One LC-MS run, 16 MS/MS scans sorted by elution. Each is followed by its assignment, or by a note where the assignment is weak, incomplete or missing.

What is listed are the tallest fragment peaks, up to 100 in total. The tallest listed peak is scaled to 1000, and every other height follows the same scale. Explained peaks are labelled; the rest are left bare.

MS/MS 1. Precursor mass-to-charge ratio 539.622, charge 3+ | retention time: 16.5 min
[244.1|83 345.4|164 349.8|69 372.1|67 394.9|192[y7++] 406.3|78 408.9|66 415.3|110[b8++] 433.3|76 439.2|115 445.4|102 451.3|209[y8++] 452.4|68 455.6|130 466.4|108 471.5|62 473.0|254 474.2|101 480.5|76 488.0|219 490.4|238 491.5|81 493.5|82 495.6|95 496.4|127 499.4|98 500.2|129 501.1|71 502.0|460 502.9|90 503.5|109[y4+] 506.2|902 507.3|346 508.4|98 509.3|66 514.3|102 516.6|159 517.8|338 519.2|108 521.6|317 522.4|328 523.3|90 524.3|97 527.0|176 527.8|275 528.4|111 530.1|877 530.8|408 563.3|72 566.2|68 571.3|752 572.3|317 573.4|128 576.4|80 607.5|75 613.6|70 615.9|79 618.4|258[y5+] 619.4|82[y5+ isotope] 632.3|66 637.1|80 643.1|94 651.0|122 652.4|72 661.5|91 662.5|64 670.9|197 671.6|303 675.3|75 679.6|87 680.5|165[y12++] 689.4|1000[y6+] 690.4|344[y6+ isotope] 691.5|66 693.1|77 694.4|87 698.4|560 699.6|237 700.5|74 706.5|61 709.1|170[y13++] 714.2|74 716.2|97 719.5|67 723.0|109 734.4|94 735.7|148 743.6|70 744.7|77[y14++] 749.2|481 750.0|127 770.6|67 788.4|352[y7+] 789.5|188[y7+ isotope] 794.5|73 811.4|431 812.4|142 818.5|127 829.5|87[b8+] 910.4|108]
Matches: {"EAGKTNDLVADQ[Deamidated]VKK": "90%"}
Molecular formula: C68H117N19O26; Monoisotopic mass: 1615.8417 Da; Share of listed intensity explained: 19%; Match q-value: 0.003; From protein: Triosephosphate isomerase (tpiA, P27876); Location: 135-149

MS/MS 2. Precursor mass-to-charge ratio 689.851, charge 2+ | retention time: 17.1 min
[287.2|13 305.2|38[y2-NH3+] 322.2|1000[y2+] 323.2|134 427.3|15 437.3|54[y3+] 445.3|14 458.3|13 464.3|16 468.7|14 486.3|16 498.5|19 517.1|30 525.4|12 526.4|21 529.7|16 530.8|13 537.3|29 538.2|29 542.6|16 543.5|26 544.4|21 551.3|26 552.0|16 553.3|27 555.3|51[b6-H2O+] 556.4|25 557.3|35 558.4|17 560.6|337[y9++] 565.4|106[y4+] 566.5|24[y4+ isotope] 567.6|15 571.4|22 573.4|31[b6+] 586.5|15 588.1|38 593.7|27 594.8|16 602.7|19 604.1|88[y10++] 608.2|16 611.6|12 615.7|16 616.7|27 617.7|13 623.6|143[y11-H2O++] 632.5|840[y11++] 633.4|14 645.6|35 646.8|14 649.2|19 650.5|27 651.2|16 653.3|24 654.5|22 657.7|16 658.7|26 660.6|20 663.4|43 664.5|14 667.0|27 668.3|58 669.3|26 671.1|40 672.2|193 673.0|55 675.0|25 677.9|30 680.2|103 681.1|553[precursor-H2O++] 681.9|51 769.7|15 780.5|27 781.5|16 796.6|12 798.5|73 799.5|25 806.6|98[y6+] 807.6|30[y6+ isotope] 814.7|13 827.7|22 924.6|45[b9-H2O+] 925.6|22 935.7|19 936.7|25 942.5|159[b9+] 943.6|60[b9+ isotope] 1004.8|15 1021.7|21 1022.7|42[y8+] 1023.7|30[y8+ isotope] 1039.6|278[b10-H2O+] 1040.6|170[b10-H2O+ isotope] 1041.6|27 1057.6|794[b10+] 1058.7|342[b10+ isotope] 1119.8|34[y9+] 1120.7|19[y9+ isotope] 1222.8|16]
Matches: {"N[Deamidated]GSPSEIKKDFR": "95%"}
Molecular formula: C59H95N17O21; Monoisotopic mass: 1377.6888 Da; Share of listed intensity explained: 72%; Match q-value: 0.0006; From protein: Repressor Rok (rok, O34857); Location: 43-54

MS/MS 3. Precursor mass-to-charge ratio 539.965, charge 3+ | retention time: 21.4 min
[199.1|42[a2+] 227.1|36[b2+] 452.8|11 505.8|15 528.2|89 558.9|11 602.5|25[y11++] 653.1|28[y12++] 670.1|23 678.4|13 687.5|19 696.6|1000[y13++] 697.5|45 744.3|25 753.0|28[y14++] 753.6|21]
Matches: {"IISTSQGVLTDKEAR": "90%"}
Molecular formula: C68H120N20O25; Monoisotopic mass: 1616.8733 Da; Share of listed intensity explained: 81%; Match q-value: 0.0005; From protein: Small ribosomal subunit protein uS8 (rpsH, P12879); Location: 105-119

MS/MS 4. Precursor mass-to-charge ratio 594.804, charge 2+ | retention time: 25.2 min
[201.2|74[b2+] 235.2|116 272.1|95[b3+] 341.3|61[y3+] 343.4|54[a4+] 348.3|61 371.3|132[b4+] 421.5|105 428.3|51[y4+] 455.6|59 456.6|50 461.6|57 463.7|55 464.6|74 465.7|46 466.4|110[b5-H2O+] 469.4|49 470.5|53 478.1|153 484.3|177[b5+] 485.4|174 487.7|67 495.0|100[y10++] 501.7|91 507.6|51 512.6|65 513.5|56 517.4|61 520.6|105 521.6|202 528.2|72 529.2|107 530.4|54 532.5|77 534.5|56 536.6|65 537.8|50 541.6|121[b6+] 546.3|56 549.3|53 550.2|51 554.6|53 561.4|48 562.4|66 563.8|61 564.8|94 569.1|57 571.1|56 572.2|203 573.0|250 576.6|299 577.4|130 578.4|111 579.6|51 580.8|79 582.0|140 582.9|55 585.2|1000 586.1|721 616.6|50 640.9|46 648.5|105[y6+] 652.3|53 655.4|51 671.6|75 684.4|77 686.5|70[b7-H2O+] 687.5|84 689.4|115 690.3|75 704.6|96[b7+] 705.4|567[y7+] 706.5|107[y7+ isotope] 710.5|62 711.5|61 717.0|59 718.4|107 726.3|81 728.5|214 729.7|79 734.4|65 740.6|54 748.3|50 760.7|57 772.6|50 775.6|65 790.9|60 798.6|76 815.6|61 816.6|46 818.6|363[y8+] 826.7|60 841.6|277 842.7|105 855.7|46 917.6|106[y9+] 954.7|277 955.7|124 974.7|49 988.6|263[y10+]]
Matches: {"TVAVIGYGSQGH": "99%"}
Molecular formula: C52H81N15O17; Monoisotopic mass: 1187.5935 Da; Share of listed intensity explained: 23%; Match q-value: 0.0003; From protein: Ketol-acid reductoisomerase (NADP(+)) (ilvC, P37253); Location: 19-30

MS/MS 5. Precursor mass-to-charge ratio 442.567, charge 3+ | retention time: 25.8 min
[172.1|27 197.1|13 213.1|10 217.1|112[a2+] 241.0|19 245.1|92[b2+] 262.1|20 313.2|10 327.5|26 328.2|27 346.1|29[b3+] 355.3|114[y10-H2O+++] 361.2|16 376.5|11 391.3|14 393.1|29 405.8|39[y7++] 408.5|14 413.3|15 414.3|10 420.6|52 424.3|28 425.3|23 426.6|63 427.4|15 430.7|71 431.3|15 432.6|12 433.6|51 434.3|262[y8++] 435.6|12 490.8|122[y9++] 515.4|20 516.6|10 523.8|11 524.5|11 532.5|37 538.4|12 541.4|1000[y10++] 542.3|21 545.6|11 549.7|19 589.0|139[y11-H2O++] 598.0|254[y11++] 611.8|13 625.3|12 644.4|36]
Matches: {"MLTIGGKSFQ[Deamidated]SR": "98%"}
Molecular formula: C57H96N16O18S; Monoisotopic mass: 1324.6809 Da; Share of listed intensity explained: 73%; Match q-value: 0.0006; From protein: Thiazole synthase (thiG, O31618); Location: 3-14

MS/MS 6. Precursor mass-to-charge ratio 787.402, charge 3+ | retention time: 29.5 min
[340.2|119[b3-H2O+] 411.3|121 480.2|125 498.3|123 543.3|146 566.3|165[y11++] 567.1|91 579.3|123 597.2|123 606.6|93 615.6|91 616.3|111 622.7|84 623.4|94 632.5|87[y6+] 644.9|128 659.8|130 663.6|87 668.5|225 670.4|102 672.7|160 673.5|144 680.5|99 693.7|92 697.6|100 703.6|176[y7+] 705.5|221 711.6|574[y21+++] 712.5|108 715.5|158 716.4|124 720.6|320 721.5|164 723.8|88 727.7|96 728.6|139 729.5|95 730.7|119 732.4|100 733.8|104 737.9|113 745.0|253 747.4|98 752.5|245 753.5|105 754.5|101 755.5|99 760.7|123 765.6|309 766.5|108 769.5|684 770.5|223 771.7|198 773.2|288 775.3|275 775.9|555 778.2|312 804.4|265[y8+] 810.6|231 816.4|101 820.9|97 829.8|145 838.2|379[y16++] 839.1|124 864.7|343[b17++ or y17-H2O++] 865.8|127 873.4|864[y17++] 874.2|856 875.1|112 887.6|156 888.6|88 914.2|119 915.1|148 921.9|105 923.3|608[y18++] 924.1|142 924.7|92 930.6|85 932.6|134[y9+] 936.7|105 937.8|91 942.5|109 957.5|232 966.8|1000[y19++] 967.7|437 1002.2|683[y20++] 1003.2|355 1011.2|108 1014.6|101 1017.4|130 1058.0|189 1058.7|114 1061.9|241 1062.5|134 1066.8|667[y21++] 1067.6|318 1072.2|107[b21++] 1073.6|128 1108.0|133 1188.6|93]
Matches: {"Q[Deamidated]VEASVANNEADKAKTALTEAAK": "75%", "QVEASVANN[Deamidated]EADKAKTALTEAAK": "15%", "QVEASVAN[Deamidated]NEADKAKTALTEAAK": "5%"}
These differ only in where the modification sits.
From protein: Small ribosomal subunit protein bS20 (rpsT, P21477); Location: 34-56

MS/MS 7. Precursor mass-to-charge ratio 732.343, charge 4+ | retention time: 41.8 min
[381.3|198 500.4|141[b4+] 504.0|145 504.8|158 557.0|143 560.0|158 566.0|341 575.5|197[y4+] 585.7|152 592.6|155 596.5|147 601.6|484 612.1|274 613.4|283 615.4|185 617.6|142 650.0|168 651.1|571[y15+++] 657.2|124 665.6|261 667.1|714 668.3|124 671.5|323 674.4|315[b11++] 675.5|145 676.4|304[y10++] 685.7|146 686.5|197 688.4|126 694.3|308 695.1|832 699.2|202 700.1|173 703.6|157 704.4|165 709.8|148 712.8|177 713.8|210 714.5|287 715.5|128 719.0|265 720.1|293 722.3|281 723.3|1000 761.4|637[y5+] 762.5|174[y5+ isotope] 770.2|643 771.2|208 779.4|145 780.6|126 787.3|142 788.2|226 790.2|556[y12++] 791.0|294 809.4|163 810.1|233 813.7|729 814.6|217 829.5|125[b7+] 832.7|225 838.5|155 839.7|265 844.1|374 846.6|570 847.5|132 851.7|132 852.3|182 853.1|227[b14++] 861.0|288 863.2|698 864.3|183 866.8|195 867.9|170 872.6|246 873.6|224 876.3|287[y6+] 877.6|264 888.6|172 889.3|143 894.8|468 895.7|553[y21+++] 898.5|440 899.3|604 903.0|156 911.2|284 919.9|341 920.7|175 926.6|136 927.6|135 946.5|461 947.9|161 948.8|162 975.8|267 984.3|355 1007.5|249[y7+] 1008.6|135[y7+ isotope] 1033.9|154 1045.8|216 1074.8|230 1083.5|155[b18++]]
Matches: {"EIEKNKSFEELLN[Deamidated]ESQMDWHQYK": "50%", "EIEKNKSFEELLNESQ[Deamidated]MDWHQYK": "30%", "EIEKNKSFEELLNESQMDWHQYK via the M+1 peak": "15%"}
From protein: Uncharacterized protein YqkE (yqkE, P54568); Location: 52-74

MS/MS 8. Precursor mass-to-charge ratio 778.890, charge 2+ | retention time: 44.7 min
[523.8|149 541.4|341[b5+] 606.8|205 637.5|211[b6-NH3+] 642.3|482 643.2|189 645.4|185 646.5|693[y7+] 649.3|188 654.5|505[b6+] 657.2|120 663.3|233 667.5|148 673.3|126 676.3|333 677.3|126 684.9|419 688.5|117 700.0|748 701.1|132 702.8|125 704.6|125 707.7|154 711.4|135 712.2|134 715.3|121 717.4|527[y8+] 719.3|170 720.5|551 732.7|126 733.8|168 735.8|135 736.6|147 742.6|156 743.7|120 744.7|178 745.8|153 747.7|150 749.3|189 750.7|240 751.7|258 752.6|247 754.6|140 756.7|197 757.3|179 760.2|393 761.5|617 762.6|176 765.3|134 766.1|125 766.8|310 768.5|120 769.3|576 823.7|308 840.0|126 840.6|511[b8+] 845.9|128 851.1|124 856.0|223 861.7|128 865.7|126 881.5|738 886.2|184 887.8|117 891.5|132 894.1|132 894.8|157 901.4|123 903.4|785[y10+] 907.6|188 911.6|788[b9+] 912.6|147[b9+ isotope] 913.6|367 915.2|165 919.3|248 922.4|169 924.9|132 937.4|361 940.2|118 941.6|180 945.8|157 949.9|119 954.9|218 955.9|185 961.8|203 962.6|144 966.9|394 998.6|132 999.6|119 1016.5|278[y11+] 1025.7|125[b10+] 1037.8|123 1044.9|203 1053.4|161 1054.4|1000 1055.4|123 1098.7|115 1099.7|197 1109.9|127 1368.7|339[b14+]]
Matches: {"LANEILDAANNTGAAV": "85%", "none of these": "15%"}
Molecular formula: C65H109N19O25; Monoisotopic mass: 1555.7842 Da; Share of listed intensity explained: 22%; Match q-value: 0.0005; From protein: Small ribosomal subunit protein uS7 (rpsG, P21469); Location: 120-135

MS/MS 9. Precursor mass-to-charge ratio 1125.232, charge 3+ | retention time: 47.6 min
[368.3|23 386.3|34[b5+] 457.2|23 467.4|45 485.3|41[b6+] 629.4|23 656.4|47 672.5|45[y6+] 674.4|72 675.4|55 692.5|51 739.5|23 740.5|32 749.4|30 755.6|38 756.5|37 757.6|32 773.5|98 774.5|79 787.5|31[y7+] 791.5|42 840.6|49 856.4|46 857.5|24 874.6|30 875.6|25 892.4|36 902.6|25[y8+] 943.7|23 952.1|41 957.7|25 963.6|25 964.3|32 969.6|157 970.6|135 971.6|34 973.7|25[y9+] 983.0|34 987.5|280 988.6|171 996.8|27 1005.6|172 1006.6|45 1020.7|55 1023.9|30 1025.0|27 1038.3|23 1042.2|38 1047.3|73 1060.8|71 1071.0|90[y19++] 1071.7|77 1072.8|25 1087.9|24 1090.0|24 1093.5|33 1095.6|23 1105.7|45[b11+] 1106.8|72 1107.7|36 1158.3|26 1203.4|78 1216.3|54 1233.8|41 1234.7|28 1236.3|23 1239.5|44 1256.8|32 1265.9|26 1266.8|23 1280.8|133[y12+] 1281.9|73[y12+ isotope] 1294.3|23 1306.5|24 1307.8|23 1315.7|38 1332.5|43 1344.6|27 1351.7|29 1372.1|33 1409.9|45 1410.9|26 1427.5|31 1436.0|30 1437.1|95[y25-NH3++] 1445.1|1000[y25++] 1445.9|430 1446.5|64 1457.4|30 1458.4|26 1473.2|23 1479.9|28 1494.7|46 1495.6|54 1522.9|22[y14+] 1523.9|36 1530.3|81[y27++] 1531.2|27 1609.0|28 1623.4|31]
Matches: {"TGGVAVPEWAHQPQ[Deamidated]YKTLEGYSADDLVTVLK": "65%", "TGGVAVPEWAHQ[Deamidated]PQYKTLEGYSADDLVTVLK": "25%"}
These differ only in where the modification sits.
From protein: Lactate utilization protein C (lutC, O32259); Location: 26-56

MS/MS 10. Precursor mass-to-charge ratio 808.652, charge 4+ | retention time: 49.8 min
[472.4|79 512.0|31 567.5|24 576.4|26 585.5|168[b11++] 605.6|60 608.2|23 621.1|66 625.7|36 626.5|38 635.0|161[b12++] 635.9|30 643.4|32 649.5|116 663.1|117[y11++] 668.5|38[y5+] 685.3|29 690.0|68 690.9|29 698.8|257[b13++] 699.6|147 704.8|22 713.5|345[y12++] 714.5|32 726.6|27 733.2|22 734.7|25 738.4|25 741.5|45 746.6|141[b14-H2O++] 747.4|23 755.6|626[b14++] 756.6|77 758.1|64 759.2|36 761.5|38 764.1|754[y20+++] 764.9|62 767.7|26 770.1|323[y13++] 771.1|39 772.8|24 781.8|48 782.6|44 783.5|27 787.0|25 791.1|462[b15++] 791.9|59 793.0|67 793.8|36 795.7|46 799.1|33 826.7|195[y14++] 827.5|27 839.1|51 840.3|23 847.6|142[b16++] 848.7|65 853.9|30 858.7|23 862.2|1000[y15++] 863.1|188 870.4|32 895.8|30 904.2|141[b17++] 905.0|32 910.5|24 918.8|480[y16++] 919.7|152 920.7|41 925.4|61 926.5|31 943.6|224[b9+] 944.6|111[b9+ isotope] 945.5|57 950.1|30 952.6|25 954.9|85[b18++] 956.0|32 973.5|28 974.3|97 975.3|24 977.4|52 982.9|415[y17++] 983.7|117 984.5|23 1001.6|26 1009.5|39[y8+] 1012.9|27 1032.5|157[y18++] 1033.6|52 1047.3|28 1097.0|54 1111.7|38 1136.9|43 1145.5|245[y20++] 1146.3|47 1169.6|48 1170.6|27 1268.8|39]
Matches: {"KTHESDTGSPEVQIAILTDSINNLNEHLR": "99%"}
Molecular formula: C136H223N41O50; Monoisotopic mass: 3230.6167 Da; Share of listed intensity explained: 65%; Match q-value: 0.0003; From protein: Small ribosomal subunit protein uS15 (rpsO, P21473); Location: 16-44

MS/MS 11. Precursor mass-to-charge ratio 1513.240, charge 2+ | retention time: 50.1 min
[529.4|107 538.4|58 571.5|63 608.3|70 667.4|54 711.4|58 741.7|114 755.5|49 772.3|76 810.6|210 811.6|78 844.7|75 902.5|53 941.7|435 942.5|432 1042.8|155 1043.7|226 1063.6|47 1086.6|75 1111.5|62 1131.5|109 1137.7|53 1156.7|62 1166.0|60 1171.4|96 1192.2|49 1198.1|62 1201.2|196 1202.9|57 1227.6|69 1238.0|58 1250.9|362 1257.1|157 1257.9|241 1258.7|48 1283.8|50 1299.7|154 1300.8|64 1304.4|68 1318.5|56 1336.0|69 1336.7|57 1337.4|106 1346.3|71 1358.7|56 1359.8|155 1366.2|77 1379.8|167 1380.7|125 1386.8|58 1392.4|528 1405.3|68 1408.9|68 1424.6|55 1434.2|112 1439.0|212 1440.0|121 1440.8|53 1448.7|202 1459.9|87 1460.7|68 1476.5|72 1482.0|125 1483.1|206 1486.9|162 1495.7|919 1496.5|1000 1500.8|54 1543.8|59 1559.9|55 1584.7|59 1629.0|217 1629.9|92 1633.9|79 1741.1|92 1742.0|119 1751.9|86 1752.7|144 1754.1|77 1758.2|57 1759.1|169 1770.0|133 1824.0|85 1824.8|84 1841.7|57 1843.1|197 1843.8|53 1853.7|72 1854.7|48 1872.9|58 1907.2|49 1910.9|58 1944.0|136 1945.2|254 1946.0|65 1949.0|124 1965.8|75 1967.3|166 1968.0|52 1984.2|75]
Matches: no reliable match

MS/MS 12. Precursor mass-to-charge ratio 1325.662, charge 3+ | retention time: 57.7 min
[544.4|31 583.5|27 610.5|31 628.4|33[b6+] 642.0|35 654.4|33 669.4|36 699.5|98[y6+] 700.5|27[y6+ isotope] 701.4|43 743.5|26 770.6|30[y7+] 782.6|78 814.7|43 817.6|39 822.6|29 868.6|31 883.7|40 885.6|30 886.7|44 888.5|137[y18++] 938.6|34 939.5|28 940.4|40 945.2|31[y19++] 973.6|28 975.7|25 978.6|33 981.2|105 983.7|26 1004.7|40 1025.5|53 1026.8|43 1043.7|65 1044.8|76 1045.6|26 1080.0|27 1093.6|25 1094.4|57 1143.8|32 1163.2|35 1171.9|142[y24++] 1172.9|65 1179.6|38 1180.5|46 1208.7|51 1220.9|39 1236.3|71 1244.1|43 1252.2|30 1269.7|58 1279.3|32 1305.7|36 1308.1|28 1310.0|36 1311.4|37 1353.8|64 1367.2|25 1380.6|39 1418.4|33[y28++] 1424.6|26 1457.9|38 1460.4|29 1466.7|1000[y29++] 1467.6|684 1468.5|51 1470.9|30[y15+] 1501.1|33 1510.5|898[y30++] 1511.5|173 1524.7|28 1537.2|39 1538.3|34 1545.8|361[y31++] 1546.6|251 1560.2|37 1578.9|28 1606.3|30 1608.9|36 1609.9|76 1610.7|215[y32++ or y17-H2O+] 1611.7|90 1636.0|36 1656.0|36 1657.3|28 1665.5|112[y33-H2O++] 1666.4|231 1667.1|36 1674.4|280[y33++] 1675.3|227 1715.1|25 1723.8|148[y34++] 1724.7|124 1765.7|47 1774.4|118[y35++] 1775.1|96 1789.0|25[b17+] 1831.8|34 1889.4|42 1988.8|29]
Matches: {"GQELTVQEASPESFEGVNIALFSAGGSVSQ[Deamidated]ALAPEAVKR": "85%", "none of these": "15%"}
Molecular formula: C173H276N46O61; Monoisotopic mass: 3973.9909 Da; Share of listed intensity explained: 44%; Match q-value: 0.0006; From protein: Aspartate-semialdehyde dehydrogenase (asd, Q04797); Location: 51-89

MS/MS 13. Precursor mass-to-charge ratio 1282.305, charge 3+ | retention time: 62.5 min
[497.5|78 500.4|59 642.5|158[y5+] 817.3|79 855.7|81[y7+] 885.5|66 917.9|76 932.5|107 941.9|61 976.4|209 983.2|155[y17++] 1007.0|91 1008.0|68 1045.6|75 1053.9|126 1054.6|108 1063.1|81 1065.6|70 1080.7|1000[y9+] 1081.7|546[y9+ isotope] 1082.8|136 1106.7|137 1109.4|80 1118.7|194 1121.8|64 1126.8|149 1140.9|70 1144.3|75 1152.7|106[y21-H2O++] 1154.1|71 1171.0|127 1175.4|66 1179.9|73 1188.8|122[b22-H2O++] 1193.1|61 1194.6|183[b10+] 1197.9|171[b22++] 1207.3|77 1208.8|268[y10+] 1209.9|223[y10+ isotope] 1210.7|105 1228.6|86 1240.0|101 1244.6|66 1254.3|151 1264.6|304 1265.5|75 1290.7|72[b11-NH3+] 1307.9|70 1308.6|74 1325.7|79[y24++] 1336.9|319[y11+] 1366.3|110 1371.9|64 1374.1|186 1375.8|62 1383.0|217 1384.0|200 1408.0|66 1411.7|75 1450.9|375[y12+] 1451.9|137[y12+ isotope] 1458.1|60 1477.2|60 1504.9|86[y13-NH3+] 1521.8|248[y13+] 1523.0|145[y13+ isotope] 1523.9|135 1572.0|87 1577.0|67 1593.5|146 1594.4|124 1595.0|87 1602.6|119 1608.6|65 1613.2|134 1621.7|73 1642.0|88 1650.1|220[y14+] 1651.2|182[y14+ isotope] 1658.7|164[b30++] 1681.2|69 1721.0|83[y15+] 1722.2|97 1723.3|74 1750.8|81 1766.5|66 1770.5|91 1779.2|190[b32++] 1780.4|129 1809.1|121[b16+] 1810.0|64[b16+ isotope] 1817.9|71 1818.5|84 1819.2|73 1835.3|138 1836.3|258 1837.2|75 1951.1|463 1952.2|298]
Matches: {"EMSEFTKNNILSQASQAMLAQANQQPQNVLQLLR via the M+1 peak": "30%", "EMSEFTKNN[Deamidated]ILSQASQAMLAQANQQPQNVLQLLR": "20%", "EMSEFTKN[Deamidated]NILSQASQAMLAQANQQPQNVLQLLR": "15%", "EMSEFTKNNILSQASQ[Deamidated]AMLAQANQQPQNVLQLLR": "5%", "none of these": "30%"}

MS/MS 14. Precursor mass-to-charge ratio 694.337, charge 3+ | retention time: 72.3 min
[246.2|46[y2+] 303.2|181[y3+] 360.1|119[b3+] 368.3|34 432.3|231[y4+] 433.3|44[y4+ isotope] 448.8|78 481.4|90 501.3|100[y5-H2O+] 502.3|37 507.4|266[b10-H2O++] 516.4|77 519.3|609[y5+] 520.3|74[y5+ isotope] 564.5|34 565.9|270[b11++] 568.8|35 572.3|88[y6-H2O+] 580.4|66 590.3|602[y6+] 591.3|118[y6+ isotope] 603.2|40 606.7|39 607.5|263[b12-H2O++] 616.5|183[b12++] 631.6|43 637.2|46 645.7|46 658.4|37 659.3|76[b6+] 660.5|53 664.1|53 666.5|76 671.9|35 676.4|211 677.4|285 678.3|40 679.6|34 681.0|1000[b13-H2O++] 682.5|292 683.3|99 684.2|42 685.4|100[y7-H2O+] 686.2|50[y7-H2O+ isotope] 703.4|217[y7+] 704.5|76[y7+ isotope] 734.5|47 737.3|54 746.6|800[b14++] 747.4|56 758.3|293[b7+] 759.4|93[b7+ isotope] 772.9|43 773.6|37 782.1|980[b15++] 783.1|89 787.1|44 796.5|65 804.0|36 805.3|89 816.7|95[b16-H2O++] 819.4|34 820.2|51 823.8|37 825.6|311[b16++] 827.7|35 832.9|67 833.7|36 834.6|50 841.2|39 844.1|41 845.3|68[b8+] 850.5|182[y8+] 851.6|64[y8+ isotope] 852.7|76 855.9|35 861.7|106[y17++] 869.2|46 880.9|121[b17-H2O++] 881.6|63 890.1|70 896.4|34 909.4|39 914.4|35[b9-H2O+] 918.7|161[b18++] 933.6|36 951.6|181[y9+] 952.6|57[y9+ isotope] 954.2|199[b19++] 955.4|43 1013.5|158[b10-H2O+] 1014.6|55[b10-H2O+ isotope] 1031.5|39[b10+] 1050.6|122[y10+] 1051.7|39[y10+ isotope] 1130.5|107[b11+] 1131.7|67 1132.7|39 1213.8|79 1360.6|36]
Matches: {"[Delta:H(2)C(2)]-FGEPSDVSSVVTFLASEGAR": "75%", "none of these": "25%"}

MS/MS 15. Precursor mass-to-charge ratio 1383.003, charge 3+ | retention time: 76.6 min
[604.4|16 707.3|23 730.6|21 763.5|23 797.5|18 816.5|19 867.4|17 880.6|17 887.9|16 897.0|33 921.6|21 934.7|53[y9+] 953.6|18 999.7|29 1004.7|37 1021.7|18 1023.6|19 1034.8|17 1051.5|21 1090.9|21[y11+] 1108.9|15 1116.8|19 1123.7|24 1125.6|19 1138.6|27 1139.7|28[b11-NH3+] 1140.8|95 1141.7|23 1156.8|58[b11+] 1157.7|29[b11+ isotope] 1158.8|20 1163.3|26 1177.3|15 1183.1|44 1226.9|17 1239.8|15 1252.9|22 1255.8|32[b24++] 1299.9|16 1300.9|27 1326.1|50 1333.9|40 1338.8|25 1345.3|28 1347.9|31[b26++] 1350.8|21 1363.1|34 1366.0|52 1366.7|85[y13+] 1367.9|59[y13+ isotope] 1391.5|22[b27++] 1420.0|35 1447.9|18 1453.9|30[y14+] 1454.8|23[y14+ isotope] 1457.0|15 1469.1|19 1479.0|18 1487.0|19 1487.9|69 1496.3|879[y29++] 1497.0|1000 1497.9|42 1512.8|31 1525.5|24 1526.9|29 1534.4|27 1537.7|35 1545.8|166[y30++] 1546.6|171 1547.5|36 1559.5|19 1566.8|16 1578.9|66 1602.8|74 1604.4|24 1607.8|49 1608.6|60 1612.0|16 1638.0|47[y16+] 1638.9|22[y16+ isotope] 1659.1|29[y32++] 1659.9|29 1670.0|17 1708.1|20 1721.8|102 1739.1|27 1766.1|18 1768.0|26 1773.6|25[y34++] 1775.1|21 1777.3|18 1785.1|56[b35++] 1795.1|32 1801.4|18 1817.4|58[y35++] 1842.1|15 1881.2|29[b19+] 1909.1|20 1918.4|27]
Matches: {"ANQNSSNDLLVPGAAQ[Deamidated]AIDQMKLEIASEFGVNLGADTTSR": "35%", "ANQNSSNDLLVPGAAQAIDQ[Deamidated]MKLEIASEFGVNLGADTTSR": "25%", "ANQNSSNDLLVPGAAQAIDQMKLEIASEFGVN[Deamidated]LGADTTSR": "15%", "none of these": "25%"}
These differ only in where the modification sits.

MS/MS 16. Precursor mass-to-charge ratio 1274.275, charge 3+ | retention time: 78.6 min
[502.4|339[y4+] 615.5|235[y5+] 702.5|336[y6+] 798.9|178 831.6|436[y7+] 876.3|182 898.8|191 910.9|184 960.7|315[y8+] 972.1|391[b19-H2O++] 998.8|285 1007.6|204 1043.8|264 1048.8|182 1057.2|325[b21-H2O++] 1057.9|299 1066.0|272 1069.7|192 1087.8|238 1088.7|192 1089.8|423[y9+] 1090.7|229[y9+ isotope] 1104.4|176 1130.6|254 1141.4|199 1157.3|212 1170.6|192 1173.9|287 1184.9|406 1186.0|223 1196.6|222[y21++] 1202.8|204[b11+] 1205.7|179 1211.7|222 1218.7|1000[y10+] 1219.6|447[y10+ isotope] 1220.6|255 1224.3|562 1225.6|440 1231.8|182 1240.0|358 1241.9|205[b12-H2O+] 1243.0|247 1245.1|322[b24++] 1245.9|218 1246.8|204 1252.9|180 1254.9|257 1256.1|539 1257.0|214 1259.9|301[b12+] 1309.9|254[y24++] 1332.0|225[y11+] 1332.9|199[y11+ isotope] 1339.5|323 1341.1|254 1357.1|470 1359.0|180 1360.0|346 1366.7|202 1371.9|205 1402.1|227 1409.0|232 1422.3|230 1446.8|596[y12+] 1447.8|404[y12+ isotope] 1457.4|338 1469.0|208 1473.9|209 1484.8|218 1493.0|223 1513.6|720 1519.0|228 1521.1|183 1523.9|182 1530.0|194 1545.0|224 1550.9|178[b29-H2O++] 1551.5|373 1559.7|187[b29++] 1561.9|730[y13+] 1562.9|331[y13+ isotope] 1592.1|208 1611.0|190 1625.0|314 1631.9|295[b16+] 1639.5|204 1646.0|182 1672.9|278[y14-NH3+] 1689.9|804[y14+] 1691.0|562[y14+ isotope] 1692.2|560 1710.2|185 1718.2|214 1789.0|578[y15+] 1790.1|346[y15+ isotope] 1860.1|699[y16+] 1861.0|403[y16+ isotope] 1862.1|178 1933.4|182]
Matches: {"EQ[Deamidated]GSPKYLLANGLGSDTDIAVQDDIEEEESLDIVR via the M+1 peak": "75%", "EQGSPKYLLAN[Deamidated]GLGSDTDIAVQ[Deamidated]DDIEEEESLDIVR": "10%", "none of these": "15%"}
From protein: Ribosome hibernation promotion factor (yvyD, P28368); Location: 101-135

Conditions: Species sampled: Bacillus subtilis subsp. subtilis str. 168. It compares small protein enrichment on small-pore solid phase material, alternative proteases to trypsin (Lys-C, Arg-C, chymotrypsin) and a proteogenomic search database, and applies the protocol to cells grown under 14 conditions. Sample details: strain: 168 trp+; material: cells (intracellular proteins); extract: Arg-C digest; method: LTQ Orbitrap Elite, CID. Digested with trypsin. The fragmentation method was CID. Low-resolution MS/MS; allow 0.5 m/z on fragment masses.